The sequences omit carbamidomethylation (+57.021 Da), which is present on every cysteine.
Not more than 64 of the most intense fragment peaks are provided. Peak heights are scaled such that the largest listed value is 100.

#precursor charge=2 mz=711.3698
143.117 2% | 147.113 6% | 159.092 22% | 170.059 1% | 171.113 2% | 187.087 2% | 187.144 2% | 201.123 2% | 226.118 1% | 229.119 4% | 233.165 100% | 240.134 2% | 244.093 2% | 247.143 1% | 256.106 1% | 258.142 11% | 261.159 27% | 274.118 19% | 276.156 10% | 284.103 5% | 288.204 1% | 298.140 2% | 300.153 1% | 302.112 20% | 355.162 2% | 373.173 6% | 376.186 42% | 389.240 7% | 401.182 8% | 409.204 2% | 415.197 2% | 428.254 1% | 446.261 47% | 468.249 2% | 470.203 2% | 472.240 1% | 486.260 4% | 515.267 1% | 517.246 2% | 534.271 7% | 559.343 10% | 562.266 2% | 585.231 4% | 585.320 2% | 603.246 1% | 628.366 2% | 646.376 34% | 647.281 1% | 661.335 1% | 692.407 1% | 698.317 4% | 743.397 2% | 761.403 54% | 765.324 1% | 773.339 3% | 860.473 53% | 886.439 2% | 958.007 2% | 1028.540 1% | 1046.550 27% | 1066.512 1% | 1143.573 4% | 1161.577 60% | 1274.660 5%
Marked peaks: y1 = 147.113; y2 = 276.156; y3 = 389.240; y4 = 446.261; y5 = 559.343; y6 = 646.376; y7 = 761.403; y8 = 860.473; y9 = 1046.550; y10 = 1161.577; y11 = 1274.660; b2 = 261.159; b3 = 376.186; b4 = 562.266; b5 = 661.335; y2-H2O = 258.142; y4-H2O = 428.254; y6-H2O = 628.366; y7-H2O = 743.397; y9-H2O = 1028.540; y9-NH3++ = 515.267; y10-H2O = 1143.573; a2 = 233.165; a4 = 534.271; int IG-CO = 143.117; int IG = 171.113; int SI = 201.123; int LD = 229.119; int DW-CO = 274.118; int GLE = 300.153; int DW = 302.112; int DSIG = 373.173; int DWV = 401.182; int LDW = 415.197; imm. W = 159.092
Candidate: FLDWVDSIGLEK
Assignment confidence: 0.99
Alternatives: none
Molecular formula: C67H100N14O20; Monoisotopic mass: 1420.7238 Da; Precursor error: +0.9 ppm; Cleavages seen: 11 of 11; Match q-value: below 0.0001; Precursor neutral mass: 1420.725 Da

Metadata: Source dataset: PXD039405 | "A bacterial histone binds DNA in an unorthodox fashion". Sample conditions: organism: Bdellovibrio bacteriovorus; material: cells; extract: whole cell extract; method: Q Exactive, HCD, 120 min gradient. Digested with trypsin. MS2 fragmentation method: HCD.